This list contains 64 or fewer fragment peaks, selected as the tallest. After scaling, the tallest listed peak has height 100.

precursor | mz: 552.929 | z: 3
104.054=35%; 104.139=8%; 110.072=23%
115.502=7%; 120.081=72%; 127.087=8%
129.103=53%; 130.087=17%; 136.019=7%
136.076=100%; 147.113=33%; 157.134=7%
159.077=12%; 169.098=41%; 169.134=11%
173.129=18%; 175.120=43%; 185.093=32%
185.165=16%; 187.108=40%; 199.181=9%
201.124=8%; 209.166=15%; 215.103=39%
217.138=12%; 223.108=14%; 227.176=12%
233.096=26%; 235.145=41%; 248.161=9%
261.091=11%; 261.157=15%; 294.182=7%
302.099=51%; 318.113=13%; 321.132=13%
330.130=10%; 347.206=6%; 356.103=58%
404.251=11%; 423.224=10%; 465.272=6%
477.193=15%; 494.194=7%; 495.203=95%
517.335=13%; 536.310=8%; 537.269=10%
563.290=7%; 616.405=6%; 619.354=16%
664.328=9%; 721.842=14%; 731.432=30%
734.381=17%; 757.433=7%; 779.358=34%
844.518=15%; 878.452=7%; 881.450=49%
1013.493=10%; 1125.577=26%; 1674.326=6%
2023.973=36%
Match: VDDAMLMFDKTTNR
Certainty: very high
Molecular formula: C69H113N19O24S2
Calculated monoisotopic mass: 1655.7647 Da
Intensity explained: 34%
Bond coverage: 8 of 13
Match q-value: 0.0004
Protein: RNA-binding protein Musashi homolog 1 (Msi1, Q61474)
Position in protein: 135-148
Organism: Mus musculus
Neutral mass: 1655.765 Da
Residues the ladder does not order: A4-M5, L6-M7, K10-N13
Fragment matches:
120.081 immonium F
302.099 internal DDA
881.450 y7
175.120 y1
187.108 a2
215.103 b2
104.054 immonium M
779.358 y13++
1125.577 y9
734.381 y6
619.354 y5
721.842 y12++
318.113 internal DAM
330.130 b3
664.328 y11++
563.290 y9++

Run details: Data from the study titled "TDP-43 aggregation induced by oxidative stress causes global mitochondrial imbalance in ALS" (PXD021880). Source species: Mus musculus. Proteins were subjected to digestion with trypsin. Spectra from Q Exactive HF. Where isotope peaks gave a fragment's charge, it was converted to its singly charged m/z.